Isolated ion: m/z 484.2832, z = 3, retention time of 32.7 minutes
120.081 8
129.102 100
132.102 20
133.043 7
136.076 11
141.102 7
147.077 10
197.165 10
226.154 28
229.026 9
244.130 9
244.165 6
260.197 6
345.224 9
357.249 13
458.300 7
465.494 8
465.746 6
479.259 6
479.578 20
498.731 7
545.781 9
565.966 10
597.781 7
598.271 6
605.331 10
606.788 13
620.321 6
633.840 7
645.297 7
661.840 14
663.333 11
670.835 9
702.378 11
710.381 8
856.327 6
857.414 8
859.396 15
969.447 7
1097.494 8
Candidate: KLLEHKEIDGRL
Chance of being right: 90%
Close rivals: none
Modifications: none; Formula: C64H111N19O19; Calculated monoisotopic mass: 1449.8304 Da; Precursor mass error: -1.8 ppm; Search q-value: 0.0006; Protein: 26S proteasome regulatory subunit 10B (PSMC6, P62333); Taxon: Homo sapiens; Order not fixed by the main ion series: K1-L2, L3-K6, E7-D9, G10-R11
Fragment assignments: 132.102 (y1); 702.378 (y6); 605.331 (y10^2); 345.224 (y3)
Probably co-isolated: KLNEC[Carbamidomethyl]VDHTPKL, charge 3, m/z 485.25; its peaks: 260.197 (y2); 357.249 (y3); 458.300 (y4); 710.381 (y6); 859.396 (b7)

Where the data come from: Biological source: Homo sapiens. The sample: material: frontal cortex; clinical group: Alzheimer's disease. The protease here was Lys-N. These are HCD spectra acquired on Orbitrap Eclipse.